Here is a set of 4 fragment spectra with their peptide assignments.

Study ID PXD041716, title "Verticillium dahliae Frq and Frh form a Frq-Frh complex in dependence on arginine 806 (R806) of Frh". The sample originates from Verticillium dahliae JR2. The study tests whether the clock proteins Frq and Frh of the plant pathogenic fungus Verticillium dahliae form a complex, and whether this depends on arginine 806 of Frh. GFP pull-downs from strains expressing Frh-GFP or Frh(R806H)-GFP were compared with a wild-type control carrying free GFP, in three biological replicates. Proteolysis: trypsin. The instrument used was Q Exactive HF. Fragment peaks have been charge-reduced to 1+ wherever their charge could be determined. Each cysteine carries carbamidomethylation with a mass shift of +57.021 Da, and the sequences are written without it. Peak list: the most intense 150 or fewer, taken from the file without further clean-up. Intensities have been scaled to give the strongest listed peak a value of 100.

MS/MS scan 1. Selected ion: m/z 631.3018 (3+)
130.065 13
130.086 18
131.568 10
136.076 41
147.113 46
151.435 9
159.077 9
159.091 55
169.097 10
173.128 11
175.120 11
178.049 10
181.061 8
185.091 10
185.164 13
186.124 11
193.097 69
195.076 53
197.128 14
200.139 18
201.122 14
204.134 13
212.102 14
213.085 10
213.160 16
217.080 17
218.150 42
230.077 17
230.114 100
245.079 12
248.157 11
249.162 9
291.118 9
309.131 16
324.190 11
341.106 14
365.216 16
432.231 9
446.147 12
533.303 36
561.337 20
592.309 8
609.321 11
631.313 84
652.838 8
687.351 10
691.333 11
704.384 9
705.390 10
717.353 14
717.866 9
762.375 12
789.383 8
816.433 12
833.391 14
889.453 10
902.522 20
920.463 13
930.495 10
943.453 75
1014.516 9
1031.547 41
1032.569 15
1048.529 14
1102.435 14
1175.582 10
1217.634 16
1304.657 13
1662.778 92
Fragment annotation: 147.113 y1 +K, 218.150 y2 +A, 365.216 y3 +F, 561.337 y5 +PV, 902.522 y8 +NAR, 1031.547 y9 +E, 1217.634 y10 +W, 609.321 y10++, 1304.657 y11 +S, 652.838 y11++, 717.353 y12++ +E, 1662.778 y15 +GGD, 230.114 b2 +TQ, 130.086 y1-NH3, 200.139 y2-H2O, 201.122 y2-NH3, 1014.516 y9-NH3, 212.102 b2-H2O, 213.085 b2-NH3, 197.128 int. PV, 217.080 int. ES, 230.077 int. GGD, 159.091 immonium W
Assignment: TQGGDESWENARPVFAK
Probability correct: 99%
Could also be: none found
Mass error: -1.3 ppm

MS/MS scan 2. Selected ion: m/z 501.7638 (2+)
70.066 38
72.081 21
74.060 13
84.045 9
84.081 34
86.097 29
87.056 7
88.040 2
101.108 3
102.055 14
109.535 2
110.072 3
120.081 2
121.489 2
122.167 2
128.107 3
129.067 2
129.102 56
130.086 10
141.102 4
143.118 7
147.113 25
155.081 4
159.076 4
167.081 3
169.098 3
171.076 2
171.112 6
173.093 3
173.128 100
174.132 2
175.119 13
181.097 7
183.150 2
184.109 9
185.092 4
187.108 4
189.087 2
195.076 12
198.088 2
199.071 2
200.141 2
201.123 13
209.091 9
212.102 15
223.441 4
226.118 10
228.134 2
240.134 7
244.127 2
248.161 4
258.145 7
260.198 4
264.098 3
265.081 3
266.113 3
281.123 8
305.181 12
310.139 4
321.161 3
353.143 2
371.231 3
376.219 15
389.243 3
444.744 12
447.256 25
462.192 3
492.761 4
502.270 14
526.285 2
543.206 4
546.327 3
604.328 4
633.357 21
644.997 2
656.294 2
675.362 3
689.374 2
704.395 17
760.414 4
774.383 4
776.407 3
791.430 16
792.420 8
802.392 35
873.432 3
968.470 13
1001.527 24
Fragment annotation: 147.113 y1 +K, 248.161 y2 +T, 305.181 y3 +G, 376.219 y4 +A, 447.256 y5 +A, 546.327 y6 +V, 633.357 y7 +S, 704.395 y8 +A, 791.430 y9 +S, 444.744 y10++ +P, 212.102 b2 +NP, 129.102 y1-H2O, 130.086 y1-NH3, 195.076 b2-NH3, 281.123 b3-H2O, 353.143 b4-NH3, 87.056 a1, 184.109 a2, 492.761 parent-H2O++, 240.134 int. ASV-H2O, 258.145 int. ASV, 70.066 immonium P, 72.081 immonium V, 74.060 immonium T, 84.081 immonium K-NH3, 101.108 immonium K
Assignment: NPSASVAAGTK
Probability correct: 99%
Could also be: none found
Mass error: -1.1 ppm

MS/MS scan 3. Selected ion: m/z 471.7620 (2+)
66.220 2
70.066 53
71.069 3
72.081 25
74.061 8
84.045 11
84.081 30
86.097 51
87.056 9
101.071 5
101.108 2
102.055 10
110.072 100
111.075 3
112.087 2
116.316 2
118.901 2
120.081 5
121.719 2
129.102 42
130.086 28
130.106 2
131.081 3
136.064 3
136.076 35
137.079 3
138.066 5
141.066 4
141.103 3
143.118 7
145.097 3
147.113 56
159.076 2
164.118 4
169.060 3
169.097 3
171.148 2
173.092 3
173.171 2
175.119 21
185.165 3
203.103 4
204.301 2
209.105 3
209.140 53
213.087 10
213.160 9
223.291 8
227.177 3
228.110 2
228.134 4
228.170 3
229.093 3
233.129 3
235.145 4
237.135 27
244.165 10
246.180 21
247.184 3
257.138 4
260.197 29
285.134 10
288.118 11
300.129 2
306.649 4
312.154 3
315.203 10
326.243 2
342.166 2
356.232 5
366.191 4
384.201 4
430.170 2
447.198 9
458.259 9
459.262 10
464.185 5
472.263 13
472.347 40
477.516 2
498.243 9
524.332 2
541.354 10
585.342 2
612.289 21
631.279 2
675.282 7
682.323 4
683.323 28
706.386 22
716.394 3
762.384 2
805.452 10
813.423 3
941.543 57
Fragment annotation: 147.113 y1 +K, 260.197 y2 +I, 706.386 y6, 805.452 y7 +V, 237.135 b2 +HV, 384.201 b3 +F, 498.243 b4 +N, 612.289 b5 +N, 306.649 b5++, 683.323 b6 +A, 342.166 b6++, 129.102 y1-H2O, 130.086 y1-NH3, 366.191 b3-H2O, 209.140 a2, 229.093 int. NN, 300.129 int. NNA, 447.198 int. FNNA, 72.081 immonium V, 84.081 immonium K-NH3, 86.097 immonium L/I, 87.056 immonium N, 101.108 immonium K, 110.072 immonium H, 120.081 immonium F, 111.075 immonium H iso1, 130.106 y1-H2O iso1
Assignment: HVFNNAIK
Probability correct: 99%
Could also be: none found
Mass error: +1.2 ppm

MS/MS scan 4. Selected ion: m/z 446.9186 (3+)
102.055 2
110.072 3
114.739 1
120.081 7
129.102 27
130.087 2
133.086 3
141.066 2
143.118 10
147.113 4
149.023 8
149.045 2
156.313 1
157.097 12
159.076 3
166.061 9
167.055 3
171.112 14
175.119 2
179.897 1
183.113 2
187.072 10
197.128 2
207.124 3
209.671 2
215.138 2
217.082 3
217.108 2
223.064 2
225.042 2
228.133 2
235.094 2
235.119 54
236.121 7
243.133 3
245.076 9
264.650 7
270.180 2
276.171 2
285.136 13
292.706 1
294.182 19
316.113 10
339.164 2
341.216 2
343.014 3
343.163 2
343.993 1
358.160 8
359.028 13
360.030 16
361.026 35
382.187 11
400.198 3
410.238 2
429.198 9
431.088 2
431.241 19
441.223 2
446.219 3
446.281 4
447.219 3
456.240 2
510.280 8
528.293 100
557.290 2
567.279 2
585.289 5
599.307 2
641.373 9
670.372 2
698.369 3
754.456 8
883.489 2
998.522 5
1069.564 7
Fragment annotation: 147.113 y1 +K, 294.182 y2 +F, 431.241 y3 +H, 528.293 y4 +P, 264.650 y4++, 641.373 y5 +I, 754.456 y6 +L, 883.489 y7 +E, 998.522 y8 +D, 1069.564 y9 +A, 171.112 b2 +LG, 270.180 b3 +V, 341.216 b4 +A, 456.240 b5 +D, 585.289 b6 +E, 698.369 b7 +L, 129.102 y1-H2O, 130.087 y1-NH3, 276.171 y2-H2O, 510.280 y4-H2O, 567.279 b6-H2O, 143.118 a2, 557.290 a6, 670.372 a7, 157.097 int. GV, 159.076 int. AD-CO, 187.072 int. AD, 207.124 int. PH-CO, 215.138 int. EL-CO, 217.082 int. DE-CO, 228.133 int. GVA, 235.119 int. PH, 243.133 int. EL, 245.076 int. DE, 285.136 int. HF, 316.113 int. ADE, 358.160 int. DEL, 382.187 int. PHF, 429.198 int. ADEL, 102.055 immonium E, 110.072 immonium H, 120.081 immonium F, 236.121 int. PH iso1
Assignment: LGVADELIPHFK
Probability correct: 99%
Could also be: none found
Mass error: -0.3 ppm